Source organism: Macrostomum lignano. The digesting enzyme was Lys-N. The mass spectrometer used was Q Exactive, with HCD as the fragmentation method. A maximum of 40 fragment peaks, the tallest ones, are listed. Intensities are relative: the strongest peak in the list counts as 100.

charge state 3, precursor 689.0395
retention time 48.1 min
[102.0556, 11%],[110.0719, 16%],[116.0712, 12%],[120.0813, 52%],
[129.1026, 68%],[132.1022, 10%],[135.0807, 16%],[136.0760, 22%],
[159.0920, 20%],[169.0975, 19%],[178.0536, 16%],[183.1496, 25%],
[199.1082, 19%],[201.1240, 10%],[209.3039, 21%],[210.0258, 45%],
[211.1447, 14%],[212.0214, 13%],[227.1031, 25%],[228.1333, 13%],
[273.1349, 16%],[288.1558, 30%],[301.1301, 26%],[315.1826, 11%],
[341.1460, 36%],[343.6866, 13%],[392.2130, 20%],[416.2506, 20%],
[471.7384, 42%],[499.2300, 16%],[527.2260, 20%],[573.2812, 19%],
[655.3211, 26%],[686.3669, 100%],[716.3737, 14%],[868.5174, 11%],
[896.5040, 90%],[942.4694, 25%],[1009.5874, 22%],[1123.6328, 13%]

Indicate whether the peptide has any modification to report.
Yes. On the peptide: carbamidomethylation on C5.

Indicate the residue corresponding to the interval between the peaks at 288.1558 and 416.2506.
The peaks are 128.0948 apart, matching lysine (K) with residue mass 128.0950.

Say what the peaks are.
102.0556 y1-H2O; 159.0920 imm(W); 169.0975 b2-NH3; 183.1496 LP-CO internal; 199.1082 PE-CO internal; 211.1447 LP internal; 227.1031 PE internal; 228.1333 QV internal; 273.1349 NW-CO internal; 288.1558 y3; 301.1301 NW internal; 315.1826 WK internal; 341.1460 NPE internal; 343.6866 b6++; 392.2130 b7++; 416.2506 y4; 471.7384 y8++; 527.2260 PENW internal; 573.2812 b5; 655.3211 PENWK internal; 686.3669 b6; 716.3737 y6; 896.5040 b8; 942.4694 y8; 1009.5874 b9; 1123.6328 b10

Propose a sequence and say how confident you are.
KGQVC[Carbamidomethyl]LPIINPENWKPAT - high, 99%

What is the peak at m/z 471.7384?
m/z 471.7384 represents y8++, namely the last 8 residues (PENWKPAT), charge 2+.

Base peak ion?
The annotation at m/z 686.3669 is b6, which stands for the first 6 residues (KGQVCL), charge 1+.

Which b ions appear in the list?
b5, b6, b7, b8, b9 and b10.